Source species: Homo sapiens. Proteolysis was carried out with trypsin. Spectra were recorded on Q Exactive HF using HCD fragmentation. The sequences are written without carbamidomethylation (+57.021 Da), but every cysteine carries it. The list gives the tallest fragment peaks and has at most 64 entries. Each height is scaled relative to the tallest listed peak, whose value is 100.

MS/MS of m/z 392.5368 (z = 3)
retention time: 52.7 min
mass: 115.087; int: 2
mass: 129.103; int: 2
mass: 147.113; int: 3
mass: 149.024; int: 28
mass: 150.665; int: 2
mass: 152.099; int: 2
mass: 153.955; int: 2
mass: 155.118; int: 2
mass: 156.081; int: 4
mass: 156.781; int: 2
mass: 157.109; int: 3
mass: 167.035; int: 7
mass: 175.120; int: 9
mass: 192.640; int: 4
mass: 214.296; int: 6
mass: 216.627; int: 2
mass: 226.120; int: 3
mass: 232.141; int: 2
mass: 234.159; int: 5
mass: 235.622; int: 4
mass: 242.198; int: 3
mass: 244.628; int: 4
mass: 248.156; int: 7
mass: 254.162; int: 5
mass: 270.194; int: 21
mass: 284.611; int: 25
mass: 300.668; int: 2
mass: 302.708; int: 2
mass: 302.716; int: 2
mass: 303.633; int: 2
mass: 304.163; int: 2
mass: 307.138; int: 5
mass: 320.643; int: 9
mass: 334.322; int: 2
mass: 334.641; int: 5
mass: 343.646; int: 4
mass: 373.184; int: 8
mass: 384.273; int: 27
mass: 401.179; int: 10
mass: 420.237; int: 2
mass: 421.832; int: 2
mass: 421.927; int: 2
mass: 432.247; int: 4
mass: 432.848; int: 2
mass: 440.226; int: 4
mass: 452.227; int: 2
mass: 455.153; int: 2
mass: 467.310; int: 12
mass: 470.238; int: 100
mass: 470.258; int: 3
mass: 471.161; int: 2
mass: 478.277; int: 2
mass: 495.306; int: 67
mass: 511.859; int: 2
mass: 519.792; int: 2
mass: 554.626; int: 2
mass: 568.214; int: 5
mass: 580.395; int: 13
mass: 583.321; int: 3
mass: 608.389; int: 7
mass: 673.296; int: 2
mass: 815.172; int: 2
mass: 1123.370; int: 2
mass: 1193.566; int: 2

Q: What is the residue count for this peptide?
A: The peptide is 9 residues long.

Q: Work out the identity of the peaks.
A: y1+ = 175.120, y2+ = 304.163, y3+ = 471.161, y4+ = 568.214, y4++ = 284.611, b2+ = 270.194, b4+ = 495.306, b4++ = 248.156, b5+ = 608.389, y1-H2O+ = 157.109, y3-H3PO4+ = 373.184, y4-H3PO4+ = 470.238, y4-H3PO4++ = 235.622, y5-H3PO4+ = 583.321, b4-NH3+ = 478.277, a2+ = 242.198, a4+ = 467.310, a5+ = 580.395, int. PQ = 226.120

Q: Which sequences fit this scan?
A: RLPQLPS(ph)ER (secure)

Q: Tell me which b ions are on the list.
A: b2, b4 and b5.

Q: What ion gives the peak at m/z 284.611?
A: m/z 284.611 is due to y4++, that is, the last 4 residues (PSER), charge 2+.

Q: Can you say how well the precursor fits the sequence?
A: Calculated m/z: 392.5359; error: +2.2 ppm.